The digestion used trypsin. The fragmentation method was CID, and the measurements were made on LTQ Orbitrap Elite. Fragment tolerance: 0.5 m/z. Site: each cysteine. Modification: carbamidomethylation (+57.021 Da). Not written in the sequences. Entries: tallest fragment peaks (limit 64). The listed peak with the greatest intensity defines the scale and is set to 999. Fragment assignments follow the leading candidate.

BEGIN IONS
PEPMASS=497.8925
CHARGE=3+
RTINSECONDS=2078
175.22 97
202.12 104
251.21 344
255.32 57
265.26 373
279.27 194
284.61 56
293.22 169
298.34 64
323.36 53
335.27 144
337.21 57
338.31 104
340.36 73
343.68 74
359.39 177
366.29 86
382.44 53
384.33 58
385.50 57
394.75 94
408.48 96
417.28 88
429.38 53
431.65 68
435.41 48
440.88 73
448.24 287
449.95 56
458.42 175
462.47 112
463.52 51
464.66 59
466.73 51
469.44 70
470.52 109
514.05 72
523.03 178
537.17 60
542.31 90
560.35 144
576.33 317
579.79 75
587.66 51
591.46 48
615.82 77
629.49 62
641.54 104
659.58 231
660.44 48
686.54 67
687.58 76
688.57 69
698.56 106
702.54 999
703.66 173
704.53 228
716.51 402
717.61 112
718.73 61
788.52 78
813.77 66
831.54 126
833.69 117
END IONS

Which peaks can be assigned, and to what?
[(175.22, "y1+"), (335.27, "y2+"), (394.75, "b8++"), (408.48, "y6-H2O++"), (417.28, "y6++"), (448.24, "y3+"), (523.03, "b10++"), (542.31, "b6-H2O+"), (560.35, "b6+"), (576.33, "y4+"), (659.58, "b12++ or b7+"), (704.53, "y5+"), (788.52, "b8+"), (833.69, "y6+")]

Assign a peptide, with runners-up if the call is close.
PSGTGCVEQQICR [0.99]

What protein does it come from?
Period circadian protein (per, P07663), residues 108 to 120.

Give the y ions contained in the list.
y1, y2, y3, y4, y5 and y6.

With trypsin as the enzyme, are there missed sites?
The peptide contains none.

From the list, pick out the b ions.
b6, b8 and b10.